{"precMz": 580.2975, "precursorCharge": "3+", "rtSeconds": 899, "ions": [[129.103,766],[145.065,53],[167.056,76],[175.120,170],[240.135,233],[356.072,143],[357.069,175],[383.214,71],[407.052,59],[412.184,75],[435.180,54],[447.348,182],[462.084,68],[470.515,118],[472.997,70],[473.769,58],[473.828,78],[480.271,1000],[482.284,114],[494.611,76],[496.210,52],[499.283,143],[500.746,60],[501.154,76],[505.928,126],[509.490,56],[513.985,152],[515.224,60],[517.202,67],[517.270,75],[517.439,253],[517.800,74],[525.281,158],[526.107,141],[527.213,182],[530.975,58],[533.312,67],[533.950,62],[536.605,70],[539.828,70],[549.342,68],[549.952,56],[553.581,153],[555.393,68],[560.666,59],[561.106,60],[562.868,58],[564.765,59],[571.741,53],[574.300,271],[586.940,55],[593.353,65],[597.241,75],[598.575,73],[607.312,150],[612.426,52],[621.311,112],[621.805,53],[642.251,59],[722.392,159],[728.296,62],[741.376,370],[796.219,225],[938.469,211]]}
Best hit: EKGDDKKTDELPAHR [very high, 99%]
Modified residues: none
Molecular formula: C72H119N23O27
Matched intensity: 39%
Bond coverage: 7 of 14
Source protein: Dynein axonemal heavy chain 7 (DNAH7, Q8WXX0)
Position in protein: 232-246
Measured neutral mass: 1737.871 Da
Fragment annotation: 175.12: y1 | 240.14: b2-H2O | 383.21: y3 | 412.18: b4-H2O | 480.27: y4 | 525.28: y9-NH3²⁺ | 527.21: b5-H2O | 564.77: b10-H2O²⁺ | 574.30: parent-H2O³⁺ | 593.35: y5 | 621.31: b11-H2O²⁺ | 621.81: b11-NH3²⁺ | 722.39: y6 | 741.38: y13²⁺ | 938.47: y8

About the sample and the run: Biological source: Homo sapiens. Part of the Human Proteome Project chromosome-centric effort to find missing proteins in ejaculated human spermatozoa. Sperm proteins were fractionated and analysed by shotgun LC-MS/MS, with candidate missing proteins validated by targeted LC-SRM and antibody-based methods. Protease for the digest: trypsin. These are HCD spectra.